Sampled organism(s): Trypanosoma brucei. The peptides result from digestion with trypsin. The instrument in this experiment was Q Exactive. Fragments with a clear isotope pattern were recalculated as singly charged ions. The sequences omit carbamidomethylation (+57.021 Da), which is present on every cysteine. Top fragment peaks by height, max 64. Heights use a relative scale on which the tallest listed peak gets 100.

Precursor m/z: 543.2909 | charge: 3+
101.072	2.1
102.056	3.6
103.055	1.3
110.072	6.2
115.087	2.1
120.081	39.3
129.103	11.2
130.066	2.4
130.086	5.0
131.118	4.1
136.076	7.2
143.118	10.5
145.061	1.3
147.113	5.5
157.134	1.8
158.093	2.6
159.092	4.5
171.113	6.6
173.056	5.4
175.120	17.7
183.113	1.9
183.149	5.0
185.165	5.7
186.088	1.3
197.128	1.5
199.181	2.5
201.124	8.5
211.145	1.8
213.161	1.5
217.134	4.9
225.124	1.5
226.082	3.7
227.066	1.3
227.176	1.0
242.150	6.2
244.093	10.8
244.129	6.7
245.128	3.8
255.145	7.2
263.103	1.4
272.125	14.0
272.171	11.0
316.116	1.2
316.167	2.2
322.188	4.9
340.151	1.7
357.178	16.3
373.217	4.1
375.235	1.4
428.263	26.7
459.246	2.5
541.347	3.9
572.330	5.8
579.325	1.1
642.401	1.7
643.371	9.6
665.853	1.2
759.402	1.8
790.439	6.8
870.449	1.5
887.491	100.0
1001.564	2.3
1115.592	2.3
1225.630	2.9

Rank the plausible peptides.
* DGVLQDIPFALHFR, 0.99

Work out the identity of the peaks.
{"101.072": "Q immonium", "110.072": "H immonium", "120.081": "F immonium", "145.061": "a2", "158.093": "y1-NH3", "173.056": "b2", "175.120": "y1", "183.149": "internal IP-CO", "185.165": "internal VL-CO", "211.145": "internal IP", "213.161": "internal VL", "217.134": "internal PF-CO", "242.150": "internal LQ", "244.093": "internal QD", "244.129": "a3", "245.128": "internal PF", "272.125": "b3", "316.167": "internal PFA", "322.188": "y2", "357.178": "internal LQD", "459.246": "y3", "572.330": "y4", "643.371": "y5", "790.439": "y6", "870.449": "y7-NH3", "887.491": "y7", "1115.592": "y9", "1225.630": "y10-H2O"}

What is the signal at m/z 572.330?
It is y4 at m/z 572.330: the last 4 residues (LHFR), charge 1+.

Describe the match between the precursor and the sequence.
Expected m/z 543.2912; deviation -0.6 ppm.

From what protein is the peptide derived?
HECT-type E3 ubiquitin transferase (Tb06.4M18.810, Q584R9), residues 900 to 913.

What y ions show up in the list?
y1, y2, y3, y4, y5, y6, y7 and y9.